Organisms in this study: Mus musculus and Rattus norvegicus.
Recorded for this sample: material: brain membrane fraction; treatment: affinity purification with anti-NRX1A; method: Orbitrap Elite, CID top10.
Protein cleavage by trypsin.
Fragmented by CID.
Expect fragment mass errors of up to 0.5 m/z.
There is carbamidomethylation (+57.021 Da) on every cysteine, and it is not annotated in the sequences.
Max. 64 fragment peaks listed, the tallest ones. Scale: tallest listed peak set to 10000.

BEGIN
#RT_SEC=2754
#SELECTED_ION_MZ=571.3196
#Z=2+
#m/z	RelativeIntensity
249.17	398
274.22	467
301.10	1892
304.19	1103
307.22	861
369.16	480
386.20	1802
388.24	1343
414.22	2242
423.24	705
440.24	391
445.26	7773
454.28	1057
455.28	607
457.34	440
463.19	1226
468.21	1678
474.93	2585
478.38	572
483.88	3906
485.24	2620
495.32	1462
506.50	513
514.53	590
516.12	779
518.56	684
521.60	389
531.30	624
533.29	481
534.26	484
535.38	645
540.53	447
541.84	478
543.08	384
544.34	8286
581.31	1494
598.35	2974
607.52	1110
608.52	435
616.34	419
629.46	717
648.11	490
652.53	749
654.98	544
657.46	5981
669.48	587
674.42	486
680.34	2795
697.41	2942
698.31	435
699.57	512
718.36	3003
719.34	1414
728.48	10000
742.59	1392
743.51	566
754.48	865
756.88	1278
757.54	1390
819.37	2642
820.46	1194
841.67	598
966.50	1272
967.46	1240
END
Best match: DANIAIVGNVR - 99%
Formula: C48H84N16O16
Theoretical neutral mass: 1140.6251 Da
Explained intensity: 57%
Bonds covered: 8 of 10
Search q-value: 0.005
Neutral mass: 1140.625 Da
Termini: one end was not made by the enzyme
Peaks accounted for: 728.48: y7, 544.34: y5, 445.26: y4, 657.46: y6, 598.35: b6, 697.41: b7, 680.34: b7-17, 485.24: b5, 414.22: b4, 301.10: b3, 386.20: a4, 468.21: b5-17, 581.31: b6-17, 388.24: y3, 754.48: b8, 841.67: y8, 478.38: y9(2+), 274.22: y2, 698.31: b7 13C